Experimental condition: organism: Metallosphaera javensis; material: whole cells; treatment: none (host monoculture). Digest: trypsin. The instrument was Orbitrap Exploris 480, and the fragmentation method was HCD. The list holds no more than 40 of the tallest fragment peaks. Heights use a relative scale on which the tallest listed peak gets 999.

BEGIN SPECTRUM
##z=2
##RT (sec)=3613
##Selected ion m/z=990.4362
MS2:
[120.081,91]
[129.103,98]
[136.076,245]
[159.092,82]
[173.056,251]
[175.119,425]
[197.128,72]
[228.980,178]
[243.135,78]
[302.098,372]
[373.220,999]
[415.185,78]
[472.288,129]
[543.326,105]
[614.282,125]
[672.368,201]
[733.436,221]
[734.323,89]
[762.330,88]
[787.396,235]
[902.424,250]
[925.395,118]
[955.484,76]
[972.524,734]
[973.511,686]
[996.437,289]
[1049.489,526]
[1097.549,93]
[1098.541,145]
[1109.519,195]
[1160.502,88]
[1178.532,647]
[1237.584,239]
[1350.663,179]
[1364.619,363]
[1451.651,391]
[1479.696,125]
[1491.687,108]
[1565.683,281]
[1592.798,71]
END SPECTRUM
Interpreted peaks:
y(1) +R	175.119
y(3) +PT	373.220
y(4) +V	472.288
y(5) +A	543.326
y(6) +E	672.368
y(7) +D	787.396
y(8) +D	902.424
y(9) +F	1049.489
y(10) +E	1178.532
y(11) +W	1364.619
y(12) +S	1451.651
y(13) +N	1565.683
b(2) +GD	173.056
b(3) +E	302.098
b(4) +L	415.185
VP internal	197.128
EL internal	243.135
immonium F	120.081
immonium W	159.092
Peptide matches: {"GDELNSWEFDDEAVPTR": "very strong, 99%"}
Mods: none; Precursor error: +1.7 ppm; Share of listed intensity explained: 57%; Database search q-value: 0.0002; Measured neutral mass: 1978.858 Da